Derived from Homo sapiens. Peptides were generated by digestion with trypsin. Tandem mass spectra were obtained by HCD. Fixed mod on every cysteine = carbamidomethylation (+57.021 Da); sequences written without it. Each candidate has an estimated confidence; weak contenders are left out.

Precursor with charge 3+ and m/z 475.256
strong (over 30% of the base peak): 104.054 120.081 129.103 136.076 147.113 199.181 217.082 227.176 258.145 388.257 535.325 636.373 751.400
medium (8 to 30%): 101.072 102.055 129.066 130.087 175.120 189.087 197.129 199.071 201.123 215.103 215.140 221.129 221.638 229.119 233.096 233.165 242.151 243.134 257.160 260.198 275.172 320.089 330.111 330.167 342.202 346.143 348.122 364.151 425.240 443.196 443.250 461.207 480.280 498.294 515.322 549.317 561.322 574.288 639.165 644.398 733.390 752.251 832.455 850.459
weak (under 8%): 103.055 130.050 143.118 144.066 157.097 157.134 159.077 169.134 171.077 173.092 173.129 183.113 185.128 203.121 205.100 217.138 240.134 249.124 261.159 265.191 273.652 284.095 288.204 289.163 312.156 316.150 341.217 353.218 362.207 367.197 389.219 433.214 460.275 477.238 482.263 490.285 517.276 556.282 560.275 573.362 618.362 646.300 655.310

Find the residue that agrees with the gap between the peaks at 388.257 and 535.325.
The distance between the peaks is 147.068, which fits the residue mass of phenylalanine (F), 147.068.

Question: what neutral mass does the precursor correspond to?
Evaluating 3 × (m/z − 1.00728) gives 1422.746 Da.

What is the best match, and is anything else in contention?
#1 LLDTMVDTFLQK - 99%

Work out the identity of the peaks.
immonium Q = 101.07; immonium M = 104.05; immonium F = 120.08; y1-H2O = 129.10; y1-NH3 = 130.09; y1 = 147.11; int. DT-CO = 189.09; int. DT-H2O = 199.07; a2 = 199.18; int. LD-CO = 201.12; int. TM-CO = 205.10; int. VD = 215.10; int. DT = 217.08; int. TF-CO = 221.13; b2 = 227.18; int. LD = 229.12; int. TM = 233.10; int. FL-CO = 233.17; int. LQ = 242.15; int. TF = 249.12; y2-H2O = 257.16; y2-NH3 = 258.15; int. FL = 261.16; y2 = 275.17; int. LDT-H2O = 312.16; int. VDT = 316.15; int. DTM-H2O = 330.11; int. LDT = 330.17; b3 = 342.20; int. MVD = 346.14; int. DTM = 348.12; int. TFL = 362.21; int. DTF = 364.15; y6-H2O²⁺ = 367.20; y3 = 388.26; int. FLQ = 389.22; b4-H2O = 425.24; b4 = 443.25; int. LDTM = 461.21; int. DTFL = 477.24; y4 = 535.33; b5-H2O = 556.28; b5 = 574.29; y5-H2O = 618.36; y5 = 636.37; y6-H2O = 733.39; y6 = 751.40; y7-H2O = 832.46; y7 = 850.46

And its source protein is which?
Polyamine-modulated factor 1 (PMF1, Q6P1K2), residues 37 to 48.

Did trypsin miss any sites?
Count: 0.

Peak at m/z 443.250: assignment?
Ion: b4. m/z: 443.250. Corresponds to the first 4 residues (LLDT), charge 1+.

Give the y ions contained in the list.
y1, y2, y3, y4, y5, y6 and y7.